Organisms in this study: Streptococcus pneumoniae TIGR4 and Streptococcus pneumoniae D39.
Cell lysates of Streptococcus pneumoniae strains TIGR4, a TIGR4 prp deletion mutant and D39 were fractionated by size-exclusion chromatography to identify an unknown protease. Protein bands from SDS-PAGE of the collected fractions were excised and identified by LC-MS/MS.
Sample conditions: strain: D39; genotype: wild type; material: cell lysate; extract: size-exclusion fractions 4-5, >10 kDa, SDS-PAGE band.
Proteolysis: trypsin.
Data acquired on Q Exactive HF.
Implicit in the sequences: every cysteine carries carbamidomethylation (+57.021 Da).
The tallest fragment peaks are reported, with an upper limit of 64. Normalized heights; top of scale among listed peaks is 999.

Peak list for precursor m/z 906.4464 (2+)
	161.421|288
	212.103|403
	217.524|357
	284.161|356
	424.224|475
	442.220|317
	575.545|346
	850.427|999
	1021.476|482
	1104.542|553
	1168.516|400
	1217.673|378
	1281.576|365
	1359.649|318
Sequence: STLSAAIM(ox)GNPNYEVTK
Posterior probability: 0.60
Other candidates: anything else (0.40)
Labelled peaks:
	161.421|288 [unassigned]
	212.103|403 [unassigned]
	217.524|357 [unassigned]
	284.161|356 [b3-H2O]
	424.224|475 [unassigned]
	442.220|317 [unassigned]
	575.545|346 [unassigned]
	850.427|999 [y7]
	1021.476|482 [y9]
	1104.542|553 [unassigned]
	1168.516|400 [y10]
	1217.673|378 [unassigned]
	1281.576|365 [unassigned]
	1359.649|318 [unassigned]